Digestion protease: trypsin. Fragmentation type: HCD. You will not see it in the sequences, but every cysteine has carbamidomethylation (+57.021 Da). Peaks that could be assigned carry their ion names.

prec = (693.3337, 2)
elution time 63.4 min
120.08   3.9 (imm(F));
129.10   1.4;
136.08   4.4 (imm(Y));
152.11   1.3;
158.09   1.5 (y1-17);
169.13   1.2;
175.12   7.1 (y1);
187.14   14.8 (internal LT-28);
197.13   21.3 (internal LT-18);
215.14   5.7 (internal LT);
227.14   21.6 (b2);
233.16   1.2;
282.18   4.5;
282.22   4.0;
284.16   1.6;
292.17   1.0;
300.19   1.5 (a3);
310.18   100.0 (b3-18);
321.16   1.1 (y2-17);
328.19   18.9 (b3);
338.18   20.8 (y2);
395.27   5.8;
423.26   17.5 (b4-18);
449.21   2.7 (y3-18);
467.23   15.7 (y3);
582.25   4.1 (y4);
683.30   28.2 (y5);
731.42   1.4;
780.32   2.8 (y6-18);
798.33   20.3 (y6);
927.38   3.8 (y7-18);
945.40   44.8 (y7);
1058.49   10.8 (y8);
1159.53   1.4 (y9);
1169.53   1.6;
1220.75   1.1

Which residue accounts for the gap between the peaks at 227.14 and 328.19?
The spacing comes out at 101.05. That corresponds to threonine (T), residue mass 101.05.

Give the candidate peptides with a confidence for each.
(ac)-ALTLFDTDEYR
ID confidence: 99%
Other candidates: n/a

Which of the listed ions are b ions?
b2 and b3.